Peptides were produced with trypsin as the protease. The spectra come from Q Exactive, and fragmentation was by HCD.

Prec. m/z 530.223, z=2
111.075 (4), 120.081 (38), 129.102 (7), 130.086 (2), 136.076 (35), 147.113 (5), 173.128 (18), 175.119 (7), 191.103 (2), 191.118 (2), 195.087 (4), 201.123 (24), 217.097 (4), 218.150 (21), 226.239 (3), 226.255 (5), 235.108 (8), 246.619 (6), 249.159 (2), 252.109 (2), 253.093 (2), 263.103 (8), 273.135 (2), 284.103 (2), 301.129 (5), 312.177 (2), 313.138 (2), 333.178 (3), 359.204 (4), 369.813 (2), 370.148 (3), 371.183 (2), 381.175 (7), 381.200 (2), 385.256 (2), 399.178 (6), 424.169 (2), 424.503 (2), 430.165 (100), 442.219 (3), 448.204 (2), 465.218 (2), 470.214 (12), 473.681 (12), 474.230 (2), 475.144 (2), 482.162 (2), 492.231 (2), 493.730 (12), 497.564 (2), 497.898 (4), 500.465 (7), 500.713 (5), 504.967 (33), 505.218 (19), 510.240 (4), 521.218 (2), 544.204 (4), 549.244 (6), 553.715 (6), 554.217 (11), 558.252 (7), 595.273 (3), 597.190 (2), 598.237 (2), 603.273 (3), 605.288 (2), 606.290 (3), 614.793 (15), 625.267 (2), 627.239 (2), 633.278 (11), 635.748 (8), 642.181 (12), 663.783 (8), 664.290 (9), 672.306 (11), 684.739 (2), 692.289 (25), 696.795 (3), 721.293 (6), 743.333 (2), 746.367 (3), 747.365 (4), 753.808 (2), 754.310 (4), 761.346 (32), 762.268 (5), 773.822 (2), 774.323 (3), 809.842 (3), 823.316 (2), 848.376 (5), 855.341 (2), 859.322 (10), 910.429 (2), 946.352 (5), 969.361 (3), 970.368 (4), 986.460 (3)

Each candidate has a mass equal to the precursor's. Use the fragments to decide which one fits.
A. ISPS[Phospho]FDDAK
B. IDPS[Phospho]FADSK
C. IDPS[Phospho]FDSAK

The answer is ISPS[Phospho]FDDAK, option A. In terms of matched b and y ions, the counts are 11 for A, 3 for B and 4 for C.

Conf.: 99%
Peak identities: 430.165 y7^2; 120.081 Imm-F; 761.346 y7-H3PO4; 201.123 b2; 218.150 y2; 173.128 a2; 473.681 y8^2; 642.181 int(PS[Phospho]FDD); 859.322 y7; 664.290 y6-H3PO4; 263.103 int(FD); 235.108 int(FD-CO); 381.175 y7-H3PO4^2; 129.102 y1-H2O; 848.376 y8-H3PO4; 946.352 y8; 147.113 y1; 762.268 y6; 595.273 y5; 333.178 y3; 130.086 y1-NH3; 521.218 precursor-H2O^2; 448.204 y4